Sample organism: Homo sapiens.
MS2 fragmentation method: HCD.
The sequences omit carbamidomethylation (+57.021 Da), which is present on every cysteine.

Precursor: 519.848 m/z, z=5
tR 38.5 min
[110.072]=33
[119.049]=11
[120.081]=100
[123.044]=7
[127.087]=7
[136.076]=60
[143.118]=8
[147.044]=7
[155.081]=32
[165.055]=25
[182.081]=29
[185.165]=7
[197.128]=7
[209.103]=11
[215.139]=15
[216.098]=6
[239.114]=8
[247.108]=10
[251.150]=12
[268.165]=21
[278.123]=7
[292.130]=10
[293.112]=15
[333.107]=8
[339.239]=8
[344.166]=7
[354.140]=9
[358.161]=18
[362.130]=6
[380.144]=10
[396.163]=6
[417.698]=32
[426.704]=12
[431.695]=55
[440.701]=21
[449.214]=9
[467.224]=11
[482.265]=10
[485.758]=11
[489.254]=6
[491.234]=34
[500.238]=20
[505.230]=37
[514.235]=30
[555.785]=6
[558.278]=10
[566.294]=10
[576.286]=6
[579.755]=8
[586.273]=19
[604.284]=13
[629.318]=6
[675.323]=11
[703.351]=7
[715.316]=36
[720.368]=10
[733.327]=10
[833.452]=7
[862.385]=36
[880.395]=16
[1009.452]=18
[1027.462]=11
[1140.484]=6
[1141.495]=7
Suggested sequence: ELSHHEFFMPGLVDTHIHASQY - 0.90
Mods: none; Molecular formula: C118H167N31O34S; Theoretical neutral mass: 2594.2012 Da; Share of listed intensity explained: 71%; Bonds covered: 7 of 21; Protein: Guanine deaminase (GDA, Q9Y2T3); Protein positions: 67-88; Observed mass: 2594.204 Da
Peak assignments: immonium H at 110.072; immonium F at 120.081; internal PG-CO at 127.087; immonium Y at 136.076; internal PG at 155.081; y1 at 182.081; internal HA at 209.103; a2 at 215.139; internal SQ at 216.098; internal TH at 239.114; internal HI at 251.150; internal PGL at 268.165; y2-H2O at 292.130; y2-NH3 at 293.112; internal DTH at 354.140; b6-H2O++ at 358.161; y3-NH3 at 380.144; b7-H2O++ at 431.695; b7++ at 440.701; b4-H2O at 449.214; b4 at 467.224; internal THIH at 489.254; b8-H2O++ at 505.230; b8++ at 514.235; a5 at 576.286; b9++ at 579.755; b5-H2O at 586.273; b5 at 604.284; b6-H2O at 715.316; b6 at 733.327; b7-H2O at 862.385; b7 at 880.395; b8-H2O at 1009.452; b8 at 1027.462; b9-H2O at 1140.484; b9-H2O isotope at 1141.495